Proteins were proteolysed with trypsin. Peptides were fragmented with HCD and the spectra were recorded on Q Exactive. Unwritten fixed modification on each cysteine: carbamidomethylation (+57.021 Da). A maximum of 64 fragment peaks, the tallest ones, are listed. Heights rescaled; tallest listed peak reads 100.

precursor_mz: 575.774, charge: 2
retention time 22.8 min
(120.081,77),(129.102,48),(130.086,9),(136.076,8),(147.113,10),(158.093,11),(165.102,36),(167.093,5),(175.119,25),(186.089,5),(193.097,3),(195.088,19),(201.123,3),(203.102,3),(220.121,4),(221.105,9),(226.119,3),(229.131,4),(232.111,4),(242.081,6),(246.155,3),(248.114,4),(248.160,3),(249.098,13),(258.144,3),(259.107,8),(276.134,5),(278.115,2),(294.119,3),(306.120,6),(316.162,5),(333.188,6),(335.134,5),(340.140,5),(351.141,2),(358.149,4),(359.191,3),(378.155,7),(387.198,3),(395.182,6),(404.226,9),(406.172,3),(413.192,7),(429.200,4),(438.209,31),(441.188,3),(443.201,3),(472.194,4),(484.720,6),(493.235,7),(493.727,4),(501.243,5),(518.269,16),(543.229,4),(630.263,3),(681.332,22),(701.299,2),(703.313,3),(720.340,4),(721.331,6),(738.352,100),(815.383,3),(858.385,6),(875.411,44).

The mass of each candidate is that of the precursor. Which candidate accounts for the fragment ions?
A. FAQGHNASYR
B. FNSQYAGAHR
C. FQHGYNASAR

C
Tally of matched b and y ions: 1 for A, 1 for B and 11 for C.

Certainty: 99%
Marked peaks: y7 738.352, immonium F 120.081, y8 875.411, y8++ 438.209, y1 175.119, y6 681.332, internal HG 195.088, y5 518.269, y1-NH3 158.093, y4 404.226, immonium Y 136.076, b2-NH3 259.107, y9-H2O++ 493.235, b3 413.192, y8-NH3 858.385, b3-H2O 395.182, y7-NH3 721.331, y3 333.188, y3-NH3 316.162, internal GYN 335.134, b2 276.134, internal HG-CO 167.093, y5-NH3 501.243, internal HGY 358.149, y8-H2O++ 429.200, y9-NH3++ 493.727, y2-NH3 229.131, y7-H2O 720.340, internal HGYN 472.194, internal GYNA 406.172, y2 246.155, y4-NH3 387.198, internal YN 278.115